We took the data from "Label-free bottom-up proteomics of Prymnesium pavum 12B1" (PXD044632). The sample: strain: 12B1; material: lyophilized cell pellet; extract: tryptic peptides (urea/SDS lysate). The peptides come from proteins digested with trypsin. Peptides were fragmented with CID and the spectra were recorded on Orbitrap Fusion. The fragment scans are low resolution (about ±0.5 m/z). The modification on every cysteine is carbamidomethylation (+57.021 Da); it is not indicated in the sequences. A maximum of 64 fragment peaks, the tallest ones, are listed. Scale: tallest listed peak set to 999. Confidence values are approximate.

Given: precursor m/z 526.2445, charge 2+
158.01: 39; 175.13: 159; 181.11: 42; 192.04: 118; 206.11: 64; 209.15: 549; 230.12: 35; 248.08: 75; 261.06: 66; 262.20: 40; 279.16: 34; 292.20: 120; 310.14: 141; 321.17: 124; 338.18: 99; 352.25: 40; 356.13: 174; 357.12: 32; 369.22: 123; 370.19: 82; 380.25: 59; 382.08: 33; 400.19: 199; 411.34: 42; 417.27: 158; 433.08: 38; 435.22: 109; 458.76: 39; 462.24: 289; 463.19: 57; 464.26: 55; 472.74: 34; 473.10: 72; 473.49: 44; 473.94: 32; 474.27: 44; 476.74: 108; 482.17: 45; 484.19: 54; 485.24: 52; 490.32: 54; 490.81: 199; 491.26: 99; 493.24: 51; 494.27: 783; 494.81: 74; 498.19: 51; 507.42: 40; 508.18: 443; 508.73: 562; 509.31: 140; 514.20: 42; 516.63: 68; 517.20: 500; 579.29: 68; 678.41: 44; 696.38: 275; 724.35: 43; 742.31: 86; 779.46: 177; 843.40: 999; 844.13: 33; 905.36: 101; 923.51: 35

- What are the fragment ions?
  181.11 → a2
192.04 → b2-NH3
209.15 → b2
292.20 → y2-H2O
310.14 → y2
338.18 → b3-H2O
356.13 → b3
357.12 → b3 M+1
490.81 → y8^2
517.20 → parent-H2O^2
678.41 → y6-H2O
696.38 → y6
724.35 → b7-H2O
742.31 → b7
843.40 → y7
905.36 → b8

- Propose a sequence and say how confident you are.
  #1 AHM(ox)GDTIYK 99%

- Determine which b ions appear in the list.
  b2, b3, b7 and b8.

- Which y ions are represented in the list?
  y2, y6, y7 and y8.

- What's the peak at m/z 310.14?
  The identity of the m/z 310.14 peak is y2: the last 2 residues (YK), charge 1+.